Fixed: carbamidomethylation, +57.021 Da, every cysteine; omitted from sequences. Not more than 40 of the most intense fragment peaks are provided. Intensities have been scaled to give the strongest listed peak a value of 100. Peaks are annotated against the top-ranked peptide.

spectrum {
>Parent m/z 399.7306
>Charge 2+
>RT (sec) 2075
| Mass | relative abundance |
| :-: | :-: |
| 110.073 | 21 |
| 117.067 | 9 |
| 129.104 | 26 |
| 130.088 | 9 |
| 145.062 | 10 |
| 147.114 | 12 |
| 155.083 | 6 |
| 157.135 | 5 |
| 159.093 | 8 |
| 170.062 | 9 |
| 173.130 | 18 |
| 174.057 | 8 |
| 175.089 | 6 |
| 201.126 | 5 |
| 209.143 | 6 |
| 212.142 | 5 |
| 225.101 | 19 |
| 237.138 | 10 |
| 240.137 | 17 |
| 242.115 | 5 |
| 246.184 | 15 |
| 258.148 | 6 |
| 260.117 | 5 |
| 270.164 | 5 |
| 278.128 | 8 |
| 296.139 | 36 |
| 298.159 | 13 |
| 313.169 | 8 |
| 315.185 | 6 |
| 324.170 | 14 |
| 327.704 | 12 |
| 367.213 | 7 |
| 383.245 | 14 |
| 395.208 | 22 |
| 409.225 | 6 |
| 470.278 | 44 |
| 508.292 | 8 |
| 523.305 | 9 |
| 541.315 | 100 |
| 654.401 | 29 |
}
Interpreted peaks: y1+ (147.114), y2+ (246.184), y3+ (383.245), y4+ (470.278), y5+ (541.315), y6+ (654.401), y6++ (327.704), b2+ (145.062), b3+ (258.148), y1-H2O+ (129.104), y1-NH3+ (130.088), y5-H2O+ (523.305), b3-H2O+ (240.137), a2+ (117.067), int(SL-CO) (173.130), int(SL) (201.126), int(HV-CO) (209.143), int(SH) (225.101), int(HV) (237.138), int(ASH-H2O) (278.128), int(ASH) (296.139), int(SHV) (324.170), int(ASHV) (395.208), int(LASH) (409.225), imm(H) (110.073)
Rank 1: GSLASHVK (confident)
Elemental formula: C34H59N11O11 | Precursor error: +8.9 ppm | Explained intensity: 82% | Backbone bonds with an ion: 6 of 7 | Taxon: Homo sapiens | Measured neutral mass: 797.447 Da

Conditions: The sample was sourced from Homo sapiens. Fragmentation: HCD.